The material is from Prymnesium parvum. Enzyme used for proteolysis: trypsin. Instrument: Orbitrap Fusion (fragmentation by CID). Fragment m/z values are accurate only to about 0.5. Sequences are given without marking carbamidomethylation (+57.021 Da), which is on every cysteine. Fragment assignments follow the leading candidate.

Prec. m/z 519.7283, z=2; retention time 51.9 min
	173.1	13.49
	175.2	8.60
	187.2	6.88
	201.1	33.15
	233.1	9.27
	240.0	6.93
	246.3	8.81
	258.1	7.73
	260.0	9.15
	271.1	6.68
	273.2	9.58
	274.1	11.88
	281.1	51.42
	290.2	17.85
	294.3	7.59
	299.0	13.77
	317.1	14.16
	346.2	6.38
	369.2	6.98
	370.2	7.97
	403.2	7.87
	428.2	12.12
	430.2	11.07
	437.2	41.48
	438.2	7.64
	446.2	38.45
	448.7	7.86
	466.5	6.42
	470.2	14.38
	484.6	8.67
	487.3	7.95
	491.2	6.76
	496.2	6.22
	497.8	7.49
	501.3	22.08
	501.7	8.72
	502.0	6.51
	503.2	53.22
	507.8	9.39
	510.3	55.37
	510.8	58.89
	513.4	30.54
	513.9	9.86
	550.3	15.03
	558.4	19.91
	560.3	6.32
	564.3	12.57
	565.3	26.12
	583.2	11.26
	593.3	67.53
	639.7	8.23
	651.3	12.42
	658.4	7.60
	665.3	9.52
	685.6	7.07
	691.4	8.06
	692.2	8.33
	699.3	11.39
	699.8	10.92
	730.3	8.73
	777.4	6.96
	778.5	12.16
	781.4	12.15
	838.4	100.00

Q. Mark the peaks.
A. 173.1 a2, 201.1 b2, 240.0 b3-18, 258.1 b3, 428.2 b5-18, 446.2 b5, 496.2 y4, 510.8 p-18(2+), 593.3 y5, 658.4 b7, 777.4 a8, 781.4 y7, 838.4 y8

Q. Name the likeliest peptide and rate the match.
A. AEGGMPDFSK 99%

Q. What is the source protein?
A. STI1 domain-containing protein (AB1Y20_018461, A0AB34JSD3), residues 223 to 232.

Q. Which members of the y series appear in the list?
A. y4, y5, y7 and y8.

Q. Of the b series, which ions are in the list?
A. b2, b3, b5 and b7.

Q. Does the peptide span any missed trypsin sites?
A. None.